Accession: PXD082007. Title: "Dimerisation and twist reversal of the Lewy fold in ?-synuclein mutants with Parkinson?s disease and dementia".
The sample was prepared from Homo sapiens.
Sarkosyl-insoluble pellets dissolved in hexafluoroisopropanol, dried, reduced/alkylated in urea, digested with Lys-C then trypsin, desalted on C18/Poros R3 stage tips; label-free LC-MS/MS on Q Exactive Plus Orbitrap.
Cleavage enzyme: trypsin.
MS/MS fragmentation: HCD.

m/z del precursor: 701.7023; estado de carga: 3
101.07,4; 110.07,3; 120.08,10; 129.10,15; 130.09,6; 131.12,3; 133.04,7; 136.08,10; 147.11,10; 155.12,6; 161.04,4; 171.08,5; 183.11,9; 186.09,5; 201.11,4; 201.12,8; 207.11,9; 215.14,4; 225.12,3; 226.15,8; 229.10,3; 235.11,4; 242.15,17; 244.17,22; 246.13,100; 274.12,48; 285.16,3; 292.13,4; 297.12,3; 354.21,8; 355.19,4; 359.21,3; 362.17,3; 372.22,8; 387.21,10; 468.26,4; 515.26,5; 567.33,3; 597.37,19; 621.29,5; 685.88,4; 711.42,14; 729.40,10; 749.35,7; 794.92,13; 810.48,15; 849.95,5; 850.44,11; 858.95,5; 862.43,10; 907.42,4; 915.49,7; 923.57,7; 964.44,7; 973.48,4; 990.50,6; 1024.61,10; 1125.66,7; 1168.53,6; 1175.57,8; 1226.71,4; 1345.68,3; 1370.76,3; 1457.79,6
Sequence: C[+57.0215]IIQMSGSTTTIVNPKQPK
How sure: very strong, 99%
Elemental formula: C89H155N25O29S2; Calculated monoisotopic mass: 2102.0864 Da; Mass error: -0.6 ppm; Share of listed intensity explained: 72%; Bond coverage: 15 of 18; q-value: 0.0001; Protein match: Kinesin-like protein KIF1A (KIF1A, Q12756); Location: 26-44; Taxon: Homo sapiens
Peak identities: y1 at 147.11, y2 at 244.17, y3 at 372.22, y5 at 597.37, y6 at 711.42, y7 at 810.48, y8 at 923.57, y9 at 1024.61, y10 at 1125.66, y11 at 1226.71, y13 at 1370.76, y13^2+ at 685.88, y14 at 1457.79, y14^2+ at 729.40, y15^2+ at 794.92, y16^2+ at 858.95, y17^2+ at 915.49, b2 at 274.12, b3 at 387.21, b4 at 515.26, y1-H2O at 129.10, y1-NH3 at 130.09, y2-H2O at 226.15, y3-H2O at 354.21, y4-NH3^2+ at 242.15, y16-H2O^2+ at 849.95, y16-NH3^2+ at 850.44, a1 at 133.04, a2 at 246.13, a3 at 359.21, int TI at 215.14, int NPKQ at 468.26, imm. Q at 101.07